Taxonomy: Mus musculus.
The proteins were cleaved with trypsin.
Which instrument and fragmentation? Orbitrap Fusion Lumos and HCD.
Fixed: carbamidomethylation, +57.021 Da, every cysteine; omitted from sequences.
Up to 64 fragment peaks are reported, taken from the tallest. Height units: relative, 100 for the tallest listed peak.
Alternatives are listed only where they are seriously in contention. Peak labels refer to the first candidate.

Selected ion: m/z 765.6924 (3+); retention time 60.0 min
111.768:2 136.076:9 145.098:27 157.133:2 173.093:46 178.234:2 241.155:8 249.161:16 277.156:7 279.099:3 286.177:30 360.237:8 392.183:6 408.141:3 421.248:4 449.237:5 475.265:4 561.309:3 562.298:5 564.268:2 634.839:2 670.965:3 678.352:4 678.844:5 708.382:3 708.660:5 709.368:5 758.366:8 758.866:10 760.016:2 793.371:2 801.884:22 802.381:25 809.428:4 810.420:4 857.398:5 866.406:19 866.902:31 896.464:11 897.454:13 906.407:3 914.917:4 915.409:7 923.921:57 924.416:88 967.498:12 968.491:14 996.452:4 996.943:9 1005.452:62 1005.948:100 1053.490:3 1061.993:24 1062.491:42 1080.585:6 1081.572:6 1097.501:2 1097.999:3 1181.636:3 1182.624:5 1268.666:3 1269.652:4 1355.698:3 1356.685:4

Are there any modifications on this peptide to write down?
No reportable modification.

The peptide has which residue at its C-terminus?
Lysine [K].

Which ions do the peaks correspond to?
360.237 [y3 +GRK] | 561.309 [y5 +SN] | 708.382 [y6 +F] | 809.428 [y7 +T] | 896.464 [y8 +S] | 967.498 [y9 +A] | 1080.585 [y10 +L] | 1181.636 [y11 +T] | 1268.666 [y12 +S] | 634.839 [y12^2] | 1355.698 [y13 +S] | 678.352 [y13^2] | 758.366 [y14^2 +C] | 801.884 [y15^2 +S] | 866.406 [y16^2 +E] | 923.921 [y17^2 +D] | 1005.452 [y18^2 +Y] | 1061.993 [y19^2 +L] | 173.093 [b2 +TA] | 286.177 [b3 +L] | 449.237 [b4 +Y] | 564.268 [b5 +D] | 793.371 [y15-NH3^2] | 857.398 [y16-H2O^2] | 914.917 [y17-H2O^2] | 915.409 [y17-NH3^2] | 996.452 [y18-H2O^2] | 996.943 [y18-NH3^2] | 1053.490 [y19-NH3^2] | 145.098 [a2] | 421.248 [a4] | 760.016 [parent-NH3^3] | 249.161 [int(LY-CO)] | 277.156 [int(LY)] | 279.099 [int(YD)] | 392.183 [int(LYD)] | 408.141 [int(YDE)] | 136.076 [Imm-Y] | 758.866 [y14^2 isotope] | 802.381 [y15^2 isotope] | 866.902 [y16^2 isotope] | 924.416 [y17^2 isotope] | 1005.948 [y18^2 isotope] | 1062.491 [y19^2 isotope]

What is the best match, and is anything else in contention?
TALYDESCSSTLASTFSNGRK
Probability: 0.99

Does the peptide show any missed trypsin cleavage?
1 missed: after R20.

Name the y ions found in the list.
y3, y5, y6, y7, y8, y9, y10, y11, y12, y13, y14, y15, y16, y17, y18 and y19.

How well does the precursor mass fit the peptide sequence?
The calculated m/z comes out at 765.6901, for an error of +3.0 ppm.